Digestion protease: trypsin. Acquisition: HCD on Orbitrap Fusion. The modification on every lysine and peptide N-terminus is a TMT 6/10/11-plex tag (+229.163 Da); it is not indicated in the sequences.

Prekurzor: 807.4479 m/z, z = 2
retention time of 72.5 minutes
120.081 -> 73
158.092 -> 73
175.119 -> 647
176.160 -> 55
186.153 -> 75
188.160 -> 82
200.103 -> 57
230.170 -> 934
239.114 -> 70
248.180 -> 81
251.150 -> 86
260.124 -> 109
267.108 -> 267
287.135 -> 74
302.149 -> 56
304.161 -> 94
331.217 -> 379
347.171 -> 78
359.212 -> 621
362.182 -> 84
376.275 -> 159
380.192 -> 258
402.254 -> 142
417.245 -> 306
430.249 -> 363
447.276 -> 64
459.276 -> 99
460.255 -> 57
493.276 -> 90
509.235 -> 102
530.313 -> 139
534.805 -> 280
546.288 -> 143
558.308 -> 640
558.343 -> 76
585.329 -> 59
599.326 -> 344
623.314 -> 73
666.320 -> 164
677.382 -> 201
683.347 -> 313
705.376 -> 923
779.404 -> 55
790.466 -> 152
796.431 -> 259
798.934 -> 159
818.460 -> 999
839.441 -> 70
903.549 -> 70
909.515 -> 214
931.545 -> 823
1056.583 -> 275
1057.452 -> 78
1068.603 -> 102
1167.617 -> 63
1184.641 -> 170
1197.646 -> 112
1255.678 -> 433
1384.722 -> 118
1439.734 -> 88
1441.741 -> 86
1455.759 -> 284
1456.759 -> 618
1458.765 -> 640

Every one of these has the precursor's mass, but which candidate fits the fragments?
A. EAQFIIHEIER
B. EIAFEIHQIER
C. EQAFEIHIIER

Candidate A. b and y ions that find a matching peak: 20 for A, 7 for B and 11 for C.

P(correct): 99%
Annotated peaks:
* 120.08 = imm. F
* 158.09 = y1-NH3
* 175.12 = y1
* 200.10 = internal AQ
* 230.17 = whole tag
* 239.11 = internal HE-CO
* 251.15 = internal IH
* 267.11 = internal HE
* 287.14 = y2-NH3
* 304.16 = y2
* 331.22 = a1
* 347.17 = internal AQF
* 359.21 = b1
* 362.18 = internal IHE-H2O
* 380.19 = internal IHE
* 402.25 = a2
* 417.25 = y3
* 430.25 = b2
* 460.26 = internal AQFI
* 493.28 = internal IIHE
* 509.24 = internal HEIE
* 530.31 = a3
* 534.81 = b7(2+)
* 546.29 = y4
* 558.31 = b3
* 599.33 = b8(2+)
* 666.32 = y5-NH3
* 677.38 = a4
* 683.35 = y5
* 705.38 = b4
* 779.40 = y6-NH3
* 790.47 = a5
* 796.43 = y6
* 798.93 = precursor-NH3(2+)
* 818.46 = b5
* 903.55 = a6
* 909.52 = y7
* 931.55 = b6
* 1056.58 = y8
* 1068.60 = b7
* 1167.62 = y9-NH3
* 1184.64 = y9
* 1197.65 = b8
* 1255.68 = y10